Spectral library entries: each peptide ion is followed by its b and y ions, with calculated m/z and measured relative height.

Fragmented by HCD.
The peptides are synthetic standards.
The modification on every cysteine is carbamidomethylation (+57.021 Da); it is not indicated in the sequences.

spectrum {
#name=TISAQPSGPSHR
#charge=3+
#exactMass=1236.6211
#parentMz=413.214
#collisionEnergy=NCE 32
m/e	int	label
175.119	12	y1
215.139	14	b2
248.635	4	y4^2
277.146	4	y5^2
302.171	2	b3
312.178	3	y2
320.662	3	y6^2
369.188	19	y7^2
373.208	1	b4
399.210	5	y3
433.217	1	y8^2
496.263	14	y4
501.267	1	b5
512.252	1	y10^2
553.284	25	y5
640.316	23	y6
737.369	100	y7
865.427	2	y8
936.465	1	y9
}

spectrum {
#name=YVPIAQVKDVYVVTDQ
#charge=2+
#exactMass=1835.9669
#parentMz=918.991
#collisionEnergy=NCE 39
m/e	int	label
147.076	100	y1
262.103	63	y2
263.139	34	b2
360.192	5	b3
363.151	17	y3
462.219	5	y4
473.276	2	b4
507.785	4	b9^2
544.313	4	b5
557.319	2	b10^2
561.288	1	y5
672.372	6	b6
688.385	1	b12^2
771.440	3	b7
788.443	1	b14^2
899.535	1	b8
1014.562	17	b9
1066.542	1	y9
1113.630	12	b10
1276.694	2	b11
1375.762	1	b12
}

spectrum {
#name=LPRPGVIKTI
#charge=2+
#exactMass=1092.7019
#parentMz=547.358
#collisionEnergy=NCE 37
m/e	int	label
132.102	26	y1
233.150	56	y2
361.245	23	y3
367.240	25	b7^2
367.245	25	b3
464.298	6	b4
481.811	71	b9^2
490.816	8	y9^2
620.388	98	b6
733.472	97	b7
861.567	100	b8
980.625	7	y9
}

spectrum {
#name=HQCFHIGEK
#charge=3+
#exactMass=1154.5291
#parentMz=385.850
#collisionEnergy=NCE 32
m/e	int	label
147.113	100	y1
266.125	40	b2
333.177	59	y3
355.645	89	b5^2
412.187	9	b6^2
426.155	12	b3
440.698	15	b7^2
446.261	31	y4
573.224	58	b4
583.320	10	y5
710.283	43	b5
}